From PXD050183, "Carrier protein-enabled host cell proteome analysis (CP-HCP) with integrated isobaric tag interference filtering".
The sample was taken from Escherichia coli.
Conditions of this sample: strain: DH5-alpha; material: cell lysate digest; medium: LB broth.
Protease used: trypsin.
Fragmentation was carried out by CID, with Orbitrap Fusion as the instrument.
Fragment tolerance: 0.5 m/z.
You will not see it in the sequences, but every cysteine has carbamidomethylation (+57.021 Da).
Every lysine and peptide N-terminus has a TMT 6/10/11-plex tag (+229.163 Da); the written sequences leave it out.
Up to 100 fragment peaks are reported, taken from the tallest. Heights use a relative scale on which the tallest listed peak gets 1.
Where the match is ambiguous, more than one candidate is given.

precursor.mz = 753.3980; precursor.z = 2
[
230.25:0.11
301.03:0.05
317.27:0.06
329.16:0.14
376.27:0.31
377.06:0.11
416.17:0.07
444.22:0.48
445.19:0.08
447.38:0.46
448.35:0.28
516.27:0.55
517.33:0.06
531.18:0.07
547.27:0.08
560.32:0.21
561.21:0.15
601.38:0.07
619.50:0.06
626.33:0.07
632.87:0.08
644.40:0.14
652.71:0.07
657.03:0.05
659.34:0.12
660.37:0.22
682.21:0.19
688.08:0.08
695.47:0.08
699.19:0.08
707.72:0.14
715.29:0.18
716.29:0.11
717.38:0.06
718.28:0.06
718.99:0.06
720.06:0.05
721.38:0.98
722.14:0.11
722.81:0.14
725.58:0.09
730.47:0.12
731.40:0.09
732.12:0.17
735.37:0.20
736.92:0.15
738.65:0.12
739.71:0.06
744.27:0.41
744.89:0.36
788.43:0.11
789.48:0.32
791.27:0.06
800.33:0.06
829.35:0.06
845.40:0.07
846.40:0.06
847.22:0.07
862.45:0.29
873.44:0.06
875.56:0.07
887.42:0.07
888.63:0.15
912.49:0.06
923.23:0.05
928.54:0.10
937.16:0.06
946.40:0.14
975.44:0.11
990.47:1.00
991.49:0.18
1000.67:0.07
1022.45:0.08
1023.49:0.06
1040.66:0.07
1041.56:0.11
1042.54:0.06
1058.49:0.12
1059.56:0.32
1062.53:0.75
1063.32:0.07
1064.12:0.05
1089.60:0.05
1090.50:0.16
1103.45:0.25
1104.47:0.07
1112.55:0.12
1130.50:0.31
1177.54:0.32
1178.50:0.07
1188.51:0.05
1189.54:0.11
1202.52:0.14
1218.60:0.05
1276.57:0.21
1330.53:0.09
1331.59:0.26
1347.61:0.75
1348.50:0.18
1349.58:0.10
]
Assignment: VDSIACDLVER
Assignment confidence: almost certain, 99%
Formula: C60[13C]4H109N16[15N]O22S; Calculated monoisotopic mass: 1504.7758 Da; Share of listed intensity explained: 36%; Bonds covered: 10 of 10; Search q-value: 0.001; Protein match: PFL-like enzyme TdcE (tdcE, P42632); Residues: 578-588; Species: Escherichia coli; Neutral mass: 1504.781 Da; Order not shown by the fragments: none
Fragment matches:
990.47 b7+
1062.53 y9+
516.27 y4+
444.22 b2+
744.27 parent-H2O++
1177.54 y10+
862.45 y7+
1331.59 b10+
1103.45 b8+
991.49 b7+ M+1
715.29 b5+
1202.52 b9+
329.16 b1+
644.40 b4+
716.29 b5+ M+1
975.44 y8+
445.19 b2+ M+1
875.56 b6+
1178.50 y10+ M+1
1104.47 b8+ M+1
626.33 b4-H2O+
845.40 y7-NH3+
531.18 b3+
416.17 a2+
517.33 y4+ M+1
791.27 y6+